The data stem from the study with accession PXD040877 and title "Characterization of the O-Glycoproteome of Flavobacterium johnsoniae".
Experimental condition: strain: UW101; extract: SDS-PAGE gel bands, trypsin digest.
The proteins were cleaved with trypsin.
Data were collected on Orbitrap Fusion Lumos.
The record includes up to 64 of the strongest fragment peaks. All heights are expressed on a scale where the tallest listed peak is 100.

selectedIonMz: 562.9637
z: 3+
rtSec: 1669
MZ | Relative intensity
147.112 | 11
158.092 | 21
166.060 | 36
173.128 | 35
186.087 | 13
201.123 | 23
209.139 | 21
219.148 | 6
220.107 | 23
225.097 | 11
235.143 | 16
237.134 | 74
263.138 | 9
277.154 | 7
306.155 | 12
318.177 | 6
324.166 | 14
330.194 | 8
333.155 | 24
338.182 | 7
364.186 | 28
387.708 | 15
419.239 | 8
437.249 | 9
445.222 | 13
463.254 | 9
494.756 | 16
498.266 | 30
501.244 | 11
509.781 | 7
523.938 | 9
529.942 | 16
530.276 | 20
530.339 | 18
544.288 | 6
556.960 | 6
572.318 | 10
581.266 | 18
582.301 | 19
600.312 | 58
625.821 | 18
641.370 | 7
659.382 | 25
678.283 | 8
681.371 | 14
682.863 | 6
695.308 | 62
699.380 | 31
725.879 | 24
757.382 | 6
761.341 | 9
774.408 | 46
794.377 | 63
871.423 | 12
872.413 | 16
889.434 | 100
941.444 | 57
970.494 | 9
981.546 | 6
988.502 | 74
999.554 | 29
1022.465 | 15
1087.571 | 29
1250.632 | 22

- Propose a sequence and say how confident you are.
  VHSIYVVDDENRLK
Conf.: 0.99

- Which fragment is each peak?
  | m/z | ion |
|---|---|
| 147.112 | y1 |
| 173.128 | int. SI-28 |
| 201.123 | int. SI |
| 209.139 | a2 |
| 225.097 | int. HS |
| 235.143 | int. YV-28 |
| 237.134 | b2 |
| 263.138 | int. YV |
| 277.154 | int. IY |
| 306.155 | b3-18 |
| 324.166 | b3 |
| 330.194 | y5^2 |
| 338.182 | int. HSI |
| 364.186 | int. SIY |
| 387.708 | y6^2 |
| 419.239 | b4-18 |
| 437.249 | b4 |
| 445.222 | y7^2 |
| 463.254 | int. SIYV |
| 494.756 | y8^2 |
| 501.244 | int. HSIY |
| 529.942 | y13^3 |
| 530.276 | y13^3+i |
| 530.339 | y4 |
| 544.288 | y9^2 |
| 556.960 | precursor-18^3 |
| 572.318 | a5 |
| 582.301 | b5-18 |
| 600.312 | b5 |
| 625.821 | y10^2 |
| 641.370 | y5-18 |
| 659.382 | y5 |
| 681.371 | b6-18 |
| 699.380 | b6 |
| 725.879 | y12^2 |
| 757.382 | y6-17 |
| 774.408 | y6 |
| 871.423 | y7-18 |
| 872.413 | y7-17 |
| 889.434 | y7 |
| 970.494 | y8-18 |
| 988.502 | y8 |
| 1087.571 | y9 |
| 1250.632 | y10 |